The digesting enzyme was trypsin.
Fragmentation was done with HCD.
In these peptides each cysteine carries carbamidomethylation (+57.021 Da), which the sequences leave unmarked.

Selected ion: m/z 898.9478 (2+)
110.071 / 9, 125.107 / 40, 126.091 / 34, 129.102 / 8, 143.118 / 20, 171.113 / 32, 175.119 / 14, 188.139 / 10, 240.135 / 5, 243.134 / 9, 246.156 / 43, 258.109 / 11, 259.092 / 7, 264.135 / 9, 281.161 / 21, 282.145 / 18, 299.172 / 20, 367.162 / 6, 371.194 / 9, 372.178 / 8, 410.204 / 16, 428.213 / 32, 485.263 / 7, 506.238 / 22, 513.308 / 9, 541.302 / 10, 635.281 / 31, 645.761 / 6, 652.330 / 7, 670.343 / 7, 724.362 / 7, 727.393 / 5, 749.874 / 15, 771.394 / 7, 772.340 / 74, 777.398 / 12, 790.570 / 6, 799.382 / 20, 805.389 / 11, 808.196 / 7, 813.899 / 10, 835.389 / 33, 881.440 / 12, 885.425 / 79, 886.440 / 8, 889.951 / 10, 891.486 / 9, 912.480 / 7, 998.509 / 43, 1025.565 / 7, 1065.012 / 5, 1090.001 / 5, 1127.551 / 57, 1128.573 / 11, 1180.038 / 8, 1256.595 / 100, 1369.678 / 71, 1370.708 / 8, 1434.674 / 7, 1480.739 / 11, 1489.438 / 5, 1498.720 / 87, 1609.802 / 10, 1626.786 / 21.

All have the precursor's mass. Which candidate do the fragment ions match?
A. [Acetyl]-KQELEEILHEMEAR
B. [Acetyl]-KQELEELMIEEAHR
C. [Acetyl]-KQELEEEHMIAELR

It is A, [Acetyl]-KQELEEILHEMEAR. Counting the matched b and y ions gives 19 for A, 17 for B and 15 for C.

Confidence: very strong
Explained peaks: imm(H) (110.07), a1 (143.12), b1 (171.11), y1 (175.12), int EL (243.13), y2 (246.16), int QE (258.11), int EE (259.09), b2-H2O (281.16), b2-NH3 (282.15), b2 (299.17), int QEL (371.19), int ELE (372.18), b3-H2O (410.20), b3 (428.21), int LEEI (485.26), y4 (506.24), b4 (541.30), y5 (635.28), b5-H2O (652.33), b5 (670.34), a6 (771.39), y6 (772.34), b6 (799.38), y13-NH3++ (805.39), y13++ (813.90), y7 (885.43), p-H2O++ (889.95), y8 (998.51), y9 (1127.55), y10 (1256.60), y11 (1369.68), y12 (1498.72), y13 (1626.79)